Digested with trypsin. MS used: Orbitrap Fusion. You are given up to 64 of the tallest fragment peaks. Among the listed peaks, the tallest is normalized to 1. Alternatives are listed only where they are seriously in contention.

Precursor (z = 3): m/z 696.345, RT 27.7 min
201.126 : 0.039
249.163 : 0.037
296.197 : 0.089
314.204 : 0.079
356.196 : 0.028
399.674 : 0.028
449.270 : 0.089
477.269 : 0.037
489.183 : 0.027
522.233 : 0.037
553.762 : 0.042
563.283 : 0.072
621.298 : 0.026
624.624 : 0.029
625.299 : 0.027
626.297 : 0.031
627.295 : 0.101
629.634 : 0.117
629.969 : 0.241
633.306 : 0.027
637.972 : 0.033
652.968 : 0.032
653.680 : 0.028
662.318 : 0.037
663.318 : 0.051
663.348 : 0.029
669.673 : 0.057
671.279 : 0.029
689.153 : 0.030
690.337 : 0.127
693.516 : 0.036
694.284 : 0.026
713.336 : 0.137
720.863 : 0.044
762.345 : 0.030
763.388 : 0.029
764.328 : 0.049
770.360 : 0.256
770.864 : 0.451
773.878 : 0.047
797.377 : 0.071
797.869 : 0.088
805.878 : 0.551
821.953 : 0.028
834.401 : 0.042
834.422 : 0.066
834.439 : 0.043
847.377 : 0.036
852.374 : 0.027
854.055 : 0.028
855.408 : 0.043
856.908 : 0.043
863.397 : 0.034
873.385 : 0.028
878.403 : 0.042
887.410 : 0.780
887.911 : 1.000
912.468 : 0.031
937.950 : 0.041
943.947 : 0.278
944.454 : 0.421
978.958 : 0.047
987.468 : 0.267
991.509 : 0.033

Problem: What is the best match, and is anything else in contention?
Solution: LSIYANTAFDKVNQNM(ox)NK - 0.99

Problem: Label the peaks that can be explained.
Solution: 522.233 [y4], 764.328 [y6], 863.397 [y7], 991.509 [y8], 553.762 [y9 2+], 627.295 [y10 2+], 713.336 [y12 2+], 770.360 [y13 2+], 805.878 [y14 2+], 887.410 [y15 2+], 943.947 [y16 2+], 629.634 [y16 3+], 987.468 [y17 2+], 201.126 [b2], 314.204 [b3], 477.269 [b4], 763.388 [b7], 834.439 [b8], 773.878 [y14-CH4SO 2+], 797.377 [y14-NH3 2+], 855.408 [y15-CH4SO 2+], 878.403 [y15-H2O 2+], 978.958 [y17-NH3 2+], 296.197 [b3-H2O], 449.270 [a4], 690.337 [p-H2O 3+], 629.969 [y16 3+ 13C], 770.864 [y13 2+ 13C], 887.911 [y15 2+ 13C], 944.454 [y16 2+ 13C]